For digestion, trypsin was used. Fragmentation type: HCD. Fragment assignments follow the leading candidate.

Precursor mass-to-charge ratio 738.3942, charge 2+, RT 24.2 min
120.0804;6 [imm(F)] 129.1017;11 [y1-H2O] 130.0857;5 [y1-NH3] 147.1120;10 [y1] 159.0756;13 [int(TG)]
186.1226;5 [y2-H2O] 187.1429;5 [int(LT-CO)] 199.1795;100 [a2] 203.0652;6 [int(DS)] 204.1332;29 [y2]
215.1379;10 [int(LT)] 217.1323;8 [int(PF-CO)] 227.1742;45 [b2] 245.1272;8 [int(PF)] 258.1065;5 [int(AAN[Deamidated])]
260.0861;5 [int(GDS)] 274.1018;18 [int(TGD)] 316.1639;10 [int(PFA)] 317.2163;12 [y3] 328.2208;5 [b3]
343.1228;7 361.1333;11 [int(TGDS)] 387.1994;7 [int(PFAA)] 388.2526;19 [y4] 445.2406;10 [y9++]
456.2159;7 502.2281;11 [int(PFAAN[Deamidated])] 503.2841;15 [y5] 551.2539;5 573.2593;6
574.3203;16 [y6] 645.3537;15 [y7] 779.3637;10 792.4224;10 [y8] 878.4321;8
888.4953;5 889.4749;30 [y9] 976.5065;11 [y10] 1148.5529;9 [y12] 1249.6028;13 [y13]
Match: LLTGDSPFAAN[Deamidated]ALGK, probability 0.99
Calculated mass: 1474.7668 Da
Precursor error: +4.8 ppm
Share of listed intensity explained: 91%
Precursor neutral mass: 1474.774 Da